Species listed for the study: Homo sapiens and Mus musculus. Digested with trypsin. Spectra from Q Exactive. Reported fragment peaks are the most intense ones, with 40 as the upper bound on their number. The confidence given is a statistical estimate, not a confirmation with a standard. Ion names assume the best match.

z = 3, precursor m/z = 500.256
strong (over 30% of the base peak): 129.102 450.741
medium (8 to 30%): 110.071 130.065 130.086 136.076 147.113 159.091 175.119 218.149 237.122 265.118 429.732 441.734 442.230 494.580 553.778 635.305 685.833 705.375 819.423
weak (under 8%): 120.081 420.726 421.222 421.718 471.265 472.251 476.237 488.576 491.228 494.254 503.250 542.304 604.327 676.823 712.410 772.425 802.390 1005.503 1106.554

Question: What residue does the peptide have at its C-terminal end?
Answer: That is lysine (K).

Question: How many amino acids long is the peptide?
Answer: Its length is 12 residues.

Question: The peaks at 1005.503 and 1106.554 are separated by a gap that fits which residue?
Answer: With a residue mass of 101.048, threonine (T) matches the gap of 101.051.

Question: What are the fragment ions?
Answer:
147.113	y1+
218.149	y2+
476.237	y4+
604.327	y5+
705.375	y6+
819.423	y7+
1005.503	y8+
503.250	y8++
1106.554	y9+
553.778	y9++
635.305	y10++
685.833	y11++
494.254	b4+
676.823	b11++
129.102	y1-H2O+
130.086	y1-NH3+
802.390	y7-NH3+
494.580	precursor-NH3+++
136.076	immonium Y
159.091	immonium W

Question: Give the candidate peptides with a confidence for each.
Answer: KTYTWNTKEEAK
Estimated confidence: almost certain, 99%
Next best: none close